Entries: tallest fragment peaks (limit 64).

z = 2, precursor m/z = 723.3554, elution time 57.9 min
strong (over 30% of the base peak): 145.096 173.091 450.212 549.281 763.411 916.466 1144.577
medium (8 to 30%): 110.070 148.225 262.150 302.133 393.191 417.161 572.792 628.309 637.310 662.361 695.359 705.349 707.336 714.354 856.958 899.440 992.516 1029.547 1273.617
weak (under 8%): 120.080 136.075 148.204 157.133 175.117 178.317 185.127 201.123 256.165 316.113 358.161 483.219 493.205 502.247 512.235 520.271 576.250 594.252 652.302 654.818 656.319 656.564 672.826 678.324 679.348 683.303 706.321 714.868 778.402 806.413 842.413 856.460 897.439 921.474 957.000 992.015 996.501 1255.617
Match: TAEDIH[Oxidation]TLVGMSR (0.99)
Mods: oxidation on H6
Calculated mass: 1444.6980 Da
Cleavages seen: 12 of 12
Measured neutral mass: 1444.696 Da
Stretches of unproven order: none
Peak labels: Imm-H = 110.07, a2 = 145.10, b2 = 173.09, y1 = 175.12, y2 = 262.15, b3 = 302.13, internal-AED = 316.11, internal-EDI = 358.16, y3 = 393.19, b4 = 417.16, y4 = 450.21, internal-DIH[Oxidation]T = 483.22, b5-H2O = 512.24, y5 = 549.28, y10^2 = 572.79, y11-H2O^2 = 628.31, y11^2 = 637.31, y6 = 662.36, y12^2 = 672.83, b6 = 683.30, precursor-H2O^2 = 714.35, y7 = 763.41, b8 = 897.44, y8-NH3 = 899.44, y8 = 916.47, b9 = 996.50, y9 = 1029.55, y10 = 1144.58, y11-H2O = 1255.62, y11 = 1273.62

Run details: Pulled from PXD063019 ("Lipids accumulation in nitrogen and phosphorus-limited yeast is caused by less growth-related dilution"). Organisms in this study: Yarrowia lipolytica and Rhodotorula toruloides. Conditions of this sample: strain: IFO0880; material: cells; method: label-free data-dependent acquisition, Orbitrap Fusion Lumos. The peptides come from proteins digested with trypsin. Fragmented using HCD.